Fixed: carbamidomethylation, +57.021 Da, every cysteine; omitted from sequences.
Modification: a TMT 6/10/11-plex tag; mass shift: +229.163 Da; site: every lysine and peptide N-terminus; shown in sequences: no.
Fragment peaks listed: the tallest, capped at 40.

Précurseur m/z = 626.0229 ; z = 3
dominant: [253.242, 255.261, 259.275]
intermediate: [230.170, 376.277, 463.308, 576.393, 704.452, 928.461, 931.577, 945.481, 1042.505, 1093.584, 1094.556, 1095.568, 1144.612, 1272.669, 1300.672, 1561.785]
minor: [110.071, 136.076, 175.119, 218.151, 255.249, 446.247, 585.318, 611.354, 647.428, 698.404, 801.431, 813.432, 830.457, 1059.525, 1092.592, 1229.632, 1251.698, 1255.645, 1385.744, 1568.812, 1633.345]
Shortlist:
1. TDRIDDNLGAISK	very strong, 99%
Formula: C74[13C]8H140N20[15N]2O27
Precursor mass error: +0.1 ppm
Share of listed intensity explained: 45%
Backbone bonds with an ion: 9 of 12
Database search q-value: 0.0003
Protein match: adenylate kinase (MGAL_10B065799, A0A8B6BEU5)
Location: 318-330
Taxon: Mytilus galloprovincialis
Observed mass: 1875.047 Da
Marked peaks:
m/z 376.277: y1 +K
m/z 463.308: y2 +S
m/z 576.393: y3 +I
m/z 647.428: y4 +A
m/z 704.452: y5 +G
m/z 931.577: y7 +NL
m/z 446.247: b2 +TD
m/z 830.457: b5 +RID
m/z 945.481: b6 +D
m/z 1059.525: b7 +N
m/z 1229.632: b9 +LG
m/z 1300.672: b10 +A
m/z 1144.612: y9-NH3
m/z 585.318: b3-NH3
m/z 698.404: b4-NH3
m/z 813.432: b5-NH3
m/z 928.461: b6-NH3
m/z 1042.505: b7-NH3
m/z 1272.669: a10
m/z 230.170: whole tag

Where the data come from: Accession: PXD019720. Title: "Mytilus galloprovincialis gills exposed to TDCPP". The material is from Mytilus galloprovincialis. The sample: run type: fraction series; material: gills; mixed conditions: control, solvent control (acetone) and TDCPP 10 µg/L at 7 and 28 days; extract: high pH reversed-phase peptide fraction; fraction: fraction 4. The protein sample was treated with trypsin for digestion. Mass spectrometer: LTQ Orbitrap Elite.